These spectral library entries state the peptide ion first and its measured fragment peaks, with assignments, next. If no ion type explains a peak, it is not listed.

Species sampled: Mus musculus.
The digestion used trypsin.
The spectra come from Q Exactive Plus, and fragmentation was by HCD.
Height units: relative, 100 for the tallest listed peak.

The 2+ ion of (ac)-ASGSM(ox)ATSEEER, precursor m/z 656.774
175.120 74 (y1+)
240.099 26 (b3-H2O+)
304.163 30 (y2+)
327.131 18 (b4-H2O+)
345.144 15 (b4+)
474.165 23 (b5-H2O+)
649.280 49 (y5+)
750.332 100 (y6+)
821.365 82 (y7+)
904.400 35 (y8-CH4SO+)
968.395 20 (y8+)
ID confidence: confident, 99%

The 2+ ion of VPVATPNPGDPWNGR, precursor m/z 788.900
169.134 28 (a2+)
175.120 8 (y1+)
197.129 49 (b2+)
212.103 12 (int. PN)
232.140 6 (y2+)
268.166 28 (int. PVA)
296.198 13 (b3+)
339.239 8 (a4+)
367.235 20 (b4+)
369.214 17 (int. PVAT)
440.286 8 (a5+)
450.273 15 (b5-H2O+)
468.282 21 (b5+)
555.259 10 (y10++)
605.785 4 (y11++)
629.317 100 (y5+)
679.379 4 (b7+)
730.355 4 (y14-H2O++)
739.365 7 (y14++)
739.870 8 (y14++ isotope)
779.893 6 (precursor-H2O++)
898.421 25 (y8+)
948.482 8 (b10+)
1012.456 6 (y9+)
1109.514 99 (y10+)
1210.562 17 (y11+)
1281.596 25 (y12+)
1380.667 11 (y13+)
ID confidence: confident, 99%